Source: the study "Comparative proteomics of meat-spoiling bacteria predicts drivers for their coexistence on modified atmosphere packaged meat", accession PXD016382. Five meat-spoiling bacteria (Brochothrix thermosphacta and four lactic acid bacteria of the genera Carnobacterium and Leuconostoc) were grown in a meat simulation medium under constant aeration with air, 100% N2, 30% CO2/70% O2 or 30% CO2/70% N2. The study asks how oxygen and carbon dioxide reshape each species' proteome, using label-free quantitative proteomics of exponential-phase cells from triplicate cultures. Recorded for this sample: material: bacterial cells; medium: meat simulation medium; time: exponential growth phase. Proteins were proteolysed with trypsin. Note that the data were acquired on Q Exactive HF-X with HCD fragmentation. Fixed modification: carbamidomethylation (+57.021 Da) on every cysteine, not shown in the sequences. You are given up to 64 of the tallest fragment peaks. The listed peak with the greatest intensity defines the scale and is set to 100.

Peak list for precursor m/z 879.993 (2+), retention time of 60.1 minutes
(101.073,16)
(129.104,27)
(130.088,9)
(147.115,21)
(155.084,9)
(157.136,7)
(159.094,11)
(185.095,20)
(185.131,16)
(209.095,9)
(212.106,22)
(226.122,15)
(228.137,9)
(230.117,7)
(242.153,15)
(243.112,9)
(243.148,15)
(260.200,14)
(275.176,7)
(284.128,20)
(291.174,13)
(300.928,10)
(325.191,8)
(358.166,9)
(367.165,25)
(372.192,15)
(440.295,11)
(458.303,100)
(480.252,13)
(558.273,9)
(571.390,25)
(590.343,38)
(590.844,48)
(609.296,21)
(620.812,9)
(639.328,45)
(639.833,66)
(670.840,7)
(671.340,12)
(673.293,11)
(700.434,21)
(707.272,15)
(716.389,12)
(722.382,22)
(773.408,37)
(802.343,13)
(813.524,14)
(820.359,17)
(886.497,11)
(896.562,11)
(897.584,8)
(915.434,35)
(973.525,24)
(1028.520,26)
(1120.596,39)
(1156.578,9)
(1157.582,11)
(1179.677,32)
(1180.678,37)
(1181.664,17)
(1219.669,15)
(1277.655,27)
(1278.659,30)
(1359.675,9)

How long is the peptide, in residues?
16 residues in total.

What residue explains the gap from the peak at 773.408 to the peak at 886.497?
The spacing of 113.089 matches leucine or isoleucine (L/I), whose residue mass is 113.084.

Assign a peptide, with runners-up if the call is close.
ALLNQVFSLGPNMVQK
Reliability: 99%

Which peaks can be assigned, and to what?
1120.596: y10, 773.408: y7, 129.104: y1-H2O, 973.525: y9, 722.382: y13-H2O 2+, 147.115: y1, 185.131: b2, 101.073: Imm-Q, 1219.669: y11, 716.389: y6, 886.497: y8, 130.088: y1-NH3, 275.176: y2, 157.136: a2

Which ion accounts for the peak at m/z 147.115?
Assignment for m/z 147.115: y1, i.e. the last residue (K), charge 1+.